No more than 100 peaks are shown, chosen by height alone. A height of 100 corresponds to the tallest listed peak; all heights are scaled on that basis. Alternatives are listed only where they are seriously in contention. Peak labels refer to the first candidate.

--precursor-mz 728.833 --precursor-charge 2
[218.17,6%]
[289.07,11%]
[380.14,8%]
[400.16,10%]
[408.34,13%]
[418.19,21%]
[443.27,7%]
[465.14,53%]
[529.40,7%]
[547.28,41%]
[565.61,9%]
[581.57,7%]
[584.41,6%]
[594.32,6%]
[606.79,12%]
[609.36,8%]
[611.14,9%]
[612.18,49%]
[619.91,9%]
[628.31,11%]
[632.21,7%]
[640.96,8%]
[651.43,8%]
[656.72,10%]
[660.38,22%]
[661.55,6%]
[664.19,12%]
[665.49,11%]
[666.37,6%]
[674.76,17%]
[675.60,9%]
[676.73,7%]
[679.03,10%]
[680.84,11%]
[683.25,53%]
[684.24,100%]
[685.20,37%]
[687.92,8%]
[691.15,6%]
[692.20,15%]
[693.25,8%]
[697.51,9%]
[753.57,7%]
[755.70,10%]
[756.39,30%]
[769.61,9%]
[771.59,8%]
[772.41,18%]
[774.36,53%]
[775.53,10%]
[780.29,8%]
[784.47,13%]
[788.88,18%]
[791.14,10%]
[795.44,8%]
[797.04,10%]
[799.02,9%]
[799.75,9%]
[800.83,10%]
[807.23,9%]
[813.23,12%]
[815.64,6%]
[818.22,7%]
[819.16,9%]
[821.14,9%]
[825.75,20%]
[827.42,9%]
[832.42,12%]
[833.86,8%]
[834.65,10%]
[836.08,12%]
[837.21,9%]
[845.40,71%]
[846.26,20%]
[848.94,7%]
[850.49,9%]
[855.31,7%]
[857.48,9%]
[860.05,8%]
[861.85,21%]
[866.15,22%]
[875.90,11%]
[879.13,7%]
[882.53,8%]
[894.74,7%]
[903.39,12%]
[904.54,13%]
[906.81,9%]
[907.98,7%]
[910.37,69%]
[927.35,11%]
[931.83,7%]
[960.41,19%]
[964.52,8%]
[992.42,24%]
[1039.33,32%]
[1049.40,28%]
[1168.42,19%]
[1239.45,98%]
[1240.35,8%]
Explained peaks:
218.17,y2
289.07,y3
380.14,a3
400.16,y4-H2O
418.19,y4
465.14,b4
547.28,y5
594.32,b5-H2O
606.79,y11^2+
612.18,b5
660.38,y6
661.55,y6 iso1
683.25,b6
684.24,b12^2+
756.39,y7-H2O
774.36,y7
775.53,y7 iso1
780.29,b7-NH3
827.42,y8-H2O
845.40,y8
846.26,y8 iso1
910.37,b8
992.42,y9
1039.33,b9
1049.40,y10
1168.42,b10
1239.45,b11
1240.35,b11 iso1
Candidates:
#1 (ac)-SDYGFANIEEAKA [99%]
Formula: C64H93N15O24 | Calculated monoisotopic mass: 1455.6518 Da | Explained intensity: 54% | Bond coverage: 11 of 12 | From protein: Aspartate aminotransferase, cytoplasmic (aat2, O42652) | Residues the ladder does not order: S1-D2

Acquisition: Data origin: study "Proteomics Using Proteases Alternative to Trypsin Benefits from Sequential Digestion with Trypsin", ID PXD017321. Sample source (organism): Schizosaccharomyces pombe OY26. The study compares proteases alternative to trypsin (elastase, AspN, GluC, chymotrypsin, proteinase K), alone or in sequential digestion with trypsin, for protein identification and sequence coverage in fission yeast whole cell lysates. The runs deposited here are replicate digests of one lysate with AspN or GluC. Sample conditions: strain: oy26; material: whole cell lysate; extract: in-gel digest with AspN. Enzyme: Asp-N. MS2 spectra: CID, acquired on LTQ Orbitrap Elite. Expect fragment mass errors of up to 0.5 m/z.